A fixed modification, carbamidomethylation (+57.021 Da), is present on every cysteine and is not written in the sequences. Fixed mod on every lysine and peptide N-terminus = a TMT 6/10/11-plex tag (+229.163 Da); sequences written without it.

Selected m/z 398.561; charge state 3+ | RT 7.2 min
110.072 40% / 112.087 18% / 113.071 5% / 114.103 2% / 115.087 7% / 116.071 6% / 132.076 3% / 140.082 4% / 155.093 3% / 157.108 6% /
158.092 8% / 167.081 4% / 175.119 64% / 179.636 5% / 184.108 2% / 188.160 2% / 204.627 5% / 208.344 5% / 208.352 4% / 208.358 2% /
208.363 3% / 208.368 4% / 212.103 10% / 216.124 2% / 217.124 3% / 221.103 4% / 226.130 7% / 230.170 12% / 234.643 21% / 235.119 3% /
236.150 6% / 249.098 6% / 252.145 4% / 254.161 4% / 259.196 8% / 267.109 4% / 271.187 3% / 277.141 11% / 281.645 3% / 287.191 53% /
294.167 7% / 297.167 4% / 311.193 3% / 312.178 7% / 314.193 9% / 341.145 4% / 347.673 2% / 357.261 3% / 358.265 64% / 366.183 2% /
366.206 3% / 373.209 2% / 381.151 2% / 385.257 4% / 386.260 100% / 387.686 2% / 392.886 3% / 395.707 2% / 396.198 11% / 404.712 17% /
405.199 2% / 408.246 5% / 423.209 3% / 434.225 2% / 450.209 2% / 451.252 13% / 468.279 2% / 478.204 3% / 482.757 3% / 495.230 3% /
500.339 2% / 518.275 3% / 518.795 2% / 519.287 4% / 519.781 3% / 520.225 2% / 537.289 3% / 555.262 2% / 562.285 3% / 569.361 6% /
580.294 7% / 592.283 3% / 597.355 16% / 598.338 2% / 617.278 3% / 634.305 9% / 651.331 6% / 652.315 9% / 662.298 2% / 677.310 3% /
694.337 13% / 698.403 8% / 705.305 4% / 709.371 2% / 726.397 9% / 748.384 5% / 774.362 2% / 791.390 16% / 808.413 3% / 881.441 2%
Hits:
  GVPNEHRR (0.95)
Elemental formula: C47[13C]4H85N18[15N]O14
Matched intensity: 73%
Protein's organism: Homo sapiens
Neutral mass: 1192.661 Da
Fragment annotation:
H immonium	110.072
R-NH3 immonium	112.087
y1-H2O	157.108
y1-NH3	158.092
y1	175.119
internal PN-CO	184.108
internal PN	212.103
y3-NH3^2+	226.130
tag ion	230.170
y3^2+	234.643
internal EH-H2O	249.098
a1	259.196
internal EH	267.109
b1	287.191
internal HR	294.167
y2-NH3	314.193
internal PNE	341.145
y5-NH3^2+	347.673
a2	358.265
internal NEH	381.151
b2	386.260
precursor-NH3^3+	392.886
y6-H2O^2+	395.707
y6-NH3^2+	396.198
y6^2+	404.712
internal EHR-H2O	405.199
internal EHR	423.209
y3-NH3	451.252
y3	468.279
internal PNEH	478.204
a4	569.361
y4-NH3	580.294
b4	597.355
internal PNEHR	634.305
y5-NH3	694.337
a5	698.403
b5-NH3	709.371
b5	726.397
y6-NH3	791.390
y6	808.413

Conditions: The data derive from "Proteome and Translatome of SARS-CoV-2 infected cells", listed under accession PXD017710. The sample comes from Homo sapiens. Conditions of this sample: run type: fraction series; material: cells; fraction: 2. The protease here was trypsin. Fragmentation by HCD; spectra measured on Q Exactive HF.